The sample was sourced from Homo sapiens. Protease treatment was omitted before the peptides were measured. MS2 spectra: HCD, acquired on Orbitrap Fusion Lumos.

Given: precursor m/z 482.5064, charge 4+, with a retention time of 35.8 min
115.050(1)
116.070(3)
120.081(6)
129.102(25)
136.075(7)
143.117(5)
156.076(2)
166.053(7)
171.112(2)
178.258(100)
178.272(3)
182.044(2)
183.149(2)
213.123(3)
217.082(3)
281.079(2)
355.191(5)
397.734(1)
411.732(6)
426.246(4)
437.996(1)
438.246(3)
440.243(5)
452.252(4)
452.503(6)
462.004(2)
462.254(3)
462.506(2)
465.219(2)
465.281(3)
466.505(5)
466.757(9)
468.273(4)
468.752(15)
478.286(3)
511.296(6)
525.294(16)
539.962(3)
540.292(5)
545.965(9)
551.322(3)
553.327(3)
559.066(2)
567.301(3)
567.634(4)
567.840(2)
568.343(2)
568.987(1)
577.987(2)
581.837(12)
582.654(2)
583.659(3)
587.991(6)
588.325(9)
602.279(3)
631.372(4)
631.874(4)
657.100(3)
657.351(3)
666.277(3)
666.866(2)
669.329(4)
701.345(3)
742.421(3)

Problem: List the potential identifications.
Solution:
1. GGIVRTGTHGLLVKQEDM(ox) | 0.99

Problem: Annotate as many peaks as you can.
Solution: 115.050 (b2), 166.053 (y1), 217.082 (y2-CH4SO), 281.079 (y2), 440.243 (b9^2), 466.505 (p-CH4SO^4), 466.757 (p-CH4SO^4 13C), 468.752 (b10^2), 525.294 (b11^2), 567.301 (y15^3), 567.634 (y15^3 13C), 581.837 (b12^2), 587.991 (b17^3), 588.325 (b17^3 13C), 602.279 (y5-CH4SO), 631.372 (b13^2), 631.874 (b13^2 13C), 666.277 (y5), 701.345 (y6-CH4SO), 742.421 (b8)

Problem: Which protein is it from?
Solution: Alpha-2-macroglobulin (A2M, P01023), residues 503 to 520.

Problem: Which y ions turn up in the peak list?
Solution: y1, y2, y5 and y15.

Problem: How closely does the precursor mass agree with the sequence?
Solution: The error is -1.5 ppm, given a calculated m/z of 482.5071.

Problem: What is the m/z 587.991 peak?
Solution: The peak at m/z 587.991 is the ion b17^3, which here means the first 17 residues (GGIVRTGTHGLLVKQED), charge 3+.